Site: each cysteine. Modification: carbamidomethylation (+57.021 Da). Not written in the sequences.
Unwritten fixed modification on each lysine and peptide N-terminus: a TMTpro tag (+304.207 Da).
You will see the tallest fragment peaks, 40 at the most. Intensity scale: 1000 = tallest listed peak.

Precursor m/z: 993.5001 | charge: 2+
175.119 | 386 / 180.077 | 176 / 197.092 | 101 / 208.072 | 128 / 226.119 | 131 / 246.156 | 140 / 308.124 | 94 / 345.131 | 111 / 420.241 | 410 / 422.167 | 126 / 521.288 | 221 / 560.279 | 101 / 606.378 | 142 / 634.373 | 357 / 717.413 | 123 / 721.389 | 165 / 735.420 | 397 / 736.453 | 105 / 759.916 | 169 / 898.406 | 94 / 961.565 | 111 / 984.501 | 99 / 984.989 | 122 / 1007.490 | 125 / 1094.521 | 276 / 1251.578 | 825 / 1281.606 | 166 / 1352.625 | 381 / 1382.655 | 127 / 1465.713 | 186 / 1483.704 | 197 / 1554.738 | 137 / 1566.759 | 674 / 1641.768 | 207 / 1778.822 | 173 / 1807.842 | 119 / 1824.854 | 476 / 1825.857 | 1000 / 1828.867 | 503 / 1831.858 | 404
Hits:
#1 DTITPQQSYVNMER, 90%
Chemical formula: C78[13C]7H137N21[15N]2O29S
Theoretical neutral mass: 1984.9849 Da
Precursor error: +0.4 ppm
Bond coverage: 6 of 13
Protein's organism: Mus musculus
Residues whose order the peaks leave open: P5-Q7, S8-E13
Fragment ions:
175.119	y_1
226.119	internal PQ
420.241	b_1
521.288	b_2
606.378	a_3
634.373	b_3
717.413	b_4-H2O
735.420	b_4
898.406	y_7
984.501	precursor-H2O++
984.989	precursor-NH3++
1251.578	y_10
1352.625	y_11
1465.713	y_12
1566.759	y_13

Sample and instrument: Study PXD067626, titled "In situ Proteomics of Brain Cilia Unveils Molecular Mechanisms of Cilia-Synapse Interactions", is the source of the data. Biological source: Mus musculus. Sample conditions: extract: streptavidin-enriched biotinylated proteins; fraction: fraction 3. Digestion: trypsin. Fragmentation | HCD.